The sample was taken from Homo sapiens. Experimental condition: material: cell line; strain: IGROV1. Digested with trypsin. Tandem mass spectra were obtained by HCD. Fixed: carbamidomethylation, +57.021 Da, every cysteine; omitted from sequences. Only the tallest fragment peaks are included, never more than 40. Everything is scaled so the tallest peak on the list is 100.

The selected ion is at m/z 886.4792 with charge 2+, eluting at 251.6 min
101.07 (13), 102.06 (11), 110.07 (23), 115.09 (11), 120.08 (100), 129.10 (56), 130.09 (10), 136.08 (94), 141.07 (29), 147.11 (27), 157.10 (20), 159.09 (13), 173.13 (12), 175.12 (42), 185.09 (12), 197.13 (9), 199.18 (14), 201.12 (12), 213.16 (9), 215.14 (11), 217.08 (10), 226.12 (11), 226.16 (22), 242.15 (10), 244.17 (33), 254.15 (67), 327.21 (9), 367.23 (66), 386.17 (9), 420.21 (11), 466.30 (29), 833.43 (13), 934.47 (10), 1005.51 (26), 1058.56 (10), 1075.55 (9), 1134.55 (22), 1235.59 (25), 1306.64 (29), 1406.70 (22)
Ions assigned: 175.12 y(1), 420.21 y(4), 833.43 y(8), 934.47 y(9), 1005.51 y(10), 1134.55 y(11), 1235.59 y(12), 1306.64 y(13), 141.07 b(1), 254.15 b(2), 367.23 b(3), 466.30 b(4), 226.16 a(2), 213.16 int. IV, 102.06 imm E
Leading candidate: [+43.0058]-PLIVATEATSNVLGGMR
Confidence: 99%
Modifications: carbamylation on the N-terminus
Calculated monoisotopic mass: 1770.9298 Da
Precursor error: +7.9 ppm
Matched intensity: 42%
Cleavages seen: 11 of 16
Protein match: Autophagy-related protein 2 homolog B (ATG2B, Q96BY7)
Protein's organism: Homo sapiens